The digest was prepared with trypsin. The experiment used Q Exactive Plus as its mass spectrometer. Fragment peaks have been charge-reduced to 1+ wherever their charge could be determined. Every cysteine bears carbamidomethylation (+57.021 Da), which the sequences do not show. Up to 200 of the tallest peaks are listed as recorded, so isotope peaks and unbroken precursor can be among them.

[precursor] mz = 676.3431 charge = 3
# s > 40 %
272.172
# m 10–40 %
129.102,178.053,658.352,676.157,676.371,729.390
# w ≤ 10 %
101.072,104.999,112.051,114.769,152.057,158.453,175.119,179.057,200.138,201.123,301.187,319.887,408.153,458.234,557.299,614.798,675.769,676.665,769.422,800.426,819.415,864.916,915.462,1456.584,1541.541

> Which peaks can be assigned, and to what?
y1 175.119; y2 272.172; y4 458.234; y5 557.299; y6 658.352; y7 729.390; y8 800.426; y9 915.462; b2 200.138; b7 769.422; int. TV 201.123; imm. Q 101.072

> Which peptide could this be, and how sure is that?
AKQAELQQTNDAATVADPR - very high

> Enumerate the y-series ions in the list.
y1, y2, y4, y5, y6, y7, y8 and y9.

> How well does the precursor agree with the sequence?
The error is -0.2 ppm, given a calculated m/z of 676.3433.

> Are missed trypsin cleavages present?
Cleavage was missed after K2, for a total of 1.

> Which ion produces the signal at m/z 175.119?
The annotation at m/z 175.119 is y1, which stands for the last residue (R), charge 1+.